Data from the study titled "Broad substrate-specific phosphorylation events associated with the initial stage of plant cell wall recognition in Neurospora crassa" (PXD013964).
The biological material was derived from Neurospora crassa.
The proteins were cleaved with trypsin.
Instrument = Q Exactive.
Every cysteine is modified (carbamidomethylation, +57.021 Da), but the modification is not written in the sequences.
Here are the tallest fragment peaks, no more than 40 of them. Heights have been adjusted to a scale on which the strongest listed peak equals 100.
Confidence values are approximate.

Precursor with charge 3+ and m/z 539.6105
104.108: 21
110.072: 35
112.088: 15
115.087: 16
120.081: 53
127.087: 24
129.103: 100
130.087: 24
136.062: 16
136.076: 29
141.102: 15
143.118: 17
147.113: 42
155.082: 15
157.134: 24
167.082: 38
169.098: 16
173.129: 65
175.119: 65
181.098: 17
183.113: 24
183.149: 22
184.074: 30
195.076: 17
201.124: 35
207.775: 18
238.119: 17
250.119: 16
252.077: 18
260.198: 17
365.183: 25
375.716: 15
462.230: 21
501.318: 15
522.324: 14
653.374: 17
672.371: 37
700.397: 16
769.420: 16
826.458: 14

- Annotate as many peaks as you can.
  112.088: R-NH3 immonium; 173.129: a2; 175.119: y1; 181.098: y3++; 183.113: b2-H2O; 201.124: b2; 375.716: b7-H3PO4++; 462.230: y4; 653.374: b6-H3PO4; 672.371: y6; 769.420: y7

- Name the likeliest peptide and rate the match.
  SIVRQS[Phospho]PPPITGER (90%); alternatively S[Phospho]IVRQSPPPITGER (5%)
The doubt is over which residue is modified.

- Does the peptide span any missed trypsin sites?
  Number missed: 1, directly after R4.

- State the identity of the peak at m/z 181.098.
  m/z 181.098 represents y3++, namely the last 3 residues (GER), charge 2+.

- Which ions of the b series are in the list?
  b2.

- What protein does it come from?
  CBM21 domain-containing protein (NCU08779, U9W3Q8), residues 89 to 102.